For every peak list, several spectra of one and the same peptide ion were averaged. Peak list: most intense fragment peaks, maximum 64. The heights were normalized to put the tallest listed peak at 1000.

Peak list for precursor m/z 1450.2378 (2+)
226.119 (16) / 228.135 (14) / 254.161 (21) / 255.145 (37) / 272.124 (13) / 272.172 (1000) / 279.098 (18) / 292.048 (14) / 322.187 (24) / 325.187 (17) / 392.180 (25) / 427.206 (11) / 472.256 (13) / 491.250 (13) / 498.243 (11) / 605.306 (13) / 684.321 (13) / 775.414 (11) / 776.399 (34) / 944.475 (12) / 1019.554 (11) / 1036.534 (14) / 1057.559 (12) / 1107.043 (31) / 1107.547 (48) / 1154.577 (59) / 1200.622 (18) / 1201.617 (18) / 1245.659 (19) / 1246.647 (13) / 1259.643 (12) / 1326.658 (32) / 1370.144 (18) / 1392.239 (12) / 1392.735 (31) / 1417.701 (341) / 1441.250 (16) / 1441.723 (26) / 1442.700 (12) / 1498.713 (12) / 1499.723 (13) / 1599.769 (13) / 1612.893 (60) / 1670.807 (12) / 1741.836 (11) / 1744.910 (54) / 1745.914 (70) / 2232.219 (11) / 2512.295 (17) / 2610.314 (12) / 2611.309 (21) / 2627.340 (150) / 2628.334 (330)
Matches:
  DYLVVATTRPETLLGDTGVAVN(deam)PEDPR, probability 0.90
Formula: C126H203N33O45 | Matched intensity: 61% | Species: Escherichia coli | Residues the ladder does not order: V5-R9, P10-E11, T12-D16, T17-D25, P26-R27
Fragment assignments:
int(GVA): 228.135
y2-H2O: 254.161
y2-NH3: 255.145
y2: 272.172
b2: 279.098
b3: 392.180
b4: 491.250
b9: 1019.554
b11: 1245.659
b11 13C: 1246.647
y26++: 1392.735
precursor-H2O++: 1441.250
precursor-NH3++: 1441.723
b16: 1744.910
b16 13C: 1745.914
b25-H2O: 2610.314
b25-NH3: 2611.309
b25: 2628.334

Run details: Sample origin: Escherichia coli. How were the ions fragmented? By HCD.